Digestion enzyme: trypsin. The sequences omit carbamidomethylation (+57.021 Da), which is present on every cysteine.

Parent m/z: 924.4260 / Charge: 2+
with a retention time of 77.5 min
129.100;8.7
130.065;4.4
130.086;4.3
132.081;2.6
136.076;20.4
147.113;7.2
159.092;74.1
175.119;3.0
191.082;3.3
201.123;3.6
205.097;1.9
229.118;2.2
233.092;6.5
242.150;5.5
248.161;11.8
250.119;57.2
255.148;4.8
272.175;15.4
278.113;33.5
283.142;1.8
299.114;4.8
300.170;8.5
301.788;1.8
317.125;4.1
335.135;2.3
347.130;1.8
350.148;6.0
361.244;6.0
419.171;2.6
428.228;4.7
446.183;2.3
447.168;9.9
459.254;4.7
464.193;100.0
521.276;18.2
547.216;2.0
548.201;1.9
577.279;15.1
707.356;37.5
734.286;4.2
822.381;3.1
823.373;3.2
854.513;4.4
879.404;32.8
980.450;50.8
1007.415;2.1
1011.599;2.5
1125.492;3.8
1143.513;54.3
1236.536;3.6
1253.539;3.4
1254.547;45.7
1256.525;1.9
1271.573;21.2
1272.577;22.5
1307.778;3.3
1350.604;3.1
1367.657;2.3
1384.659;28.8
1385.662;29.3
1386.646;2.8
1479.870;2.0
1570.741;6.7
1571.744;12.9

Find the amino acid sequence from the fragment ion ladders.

The uncharged mass of the precursor at m/z 924.4260 (2+) is 1846.837 Da.

Here is the y series, read from the C-terminus and starting from water plus a proton (19.018):
y1 147.113: +128.095 = K
y2 248.161: +101.048 = T
y3 361.244: +113.083 = L/I
y4 521.276: +160.032 = C(+57.02)
y5 707.356: +186.080 = W
y6 822.381: +115.025 = D
y7 879.404: +57.023 = G
y8 980.450: +101.046 = T
y9 1143.513: +163.063 = Y
y10 1271.573: +128.060 = Q
y11 1384.659: +113.086 = L/I
y12 1570.741: +186.082 = W
MH+ exceeds the last y ion by 277.10, corresponding to a gap that fits N + Y (order open)

b ladder (N-terminus first), start = proton (1.007):
b2 278.113: +277.106 = a gap that fits N + Y (order open)
b3 464.193: +186.080 = W
b4 577.279: +113.086 = L/I

These steps get as far as [277.106]WLQYTGDWCLTK, leaving the gaps open. Each L may be isoleucine.

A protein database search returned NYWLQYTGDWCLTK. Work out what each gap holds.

NY accounts for the 277.106 gap (calc. 277.106).
Calculated mass 1846.835 Da; observed 1846.837 Da.

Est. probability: 99%
Labelled peaks: y1-NH3+ (130.086); Imm-Y (136.076); y1+ (147.113); Imm-W (159.092); internal LQ (242.150); y2+ (248.161); a2+ (250.119); internal WL-CO (272.175); b2+ (278.113); internal WL (300.170); internal YW (350.148); y3+ (361.244); internal WLQ (428.228); b3-H2O+ (446.183); b3-NH3+ (447.168); b3+ (464.193); y4+ (521.276); b4+ (577.279); y5+ (707.356); y6+ (822.381); y7+ (879.404); y8+ (980.450); y9+ (1143.513); y10-NH3+ (1254.547); y10+ (1271.573); y10+ M+1 (1272.577); y11+ (1384.659); y11+ M+1 (1385.662); y12+ (1570.741)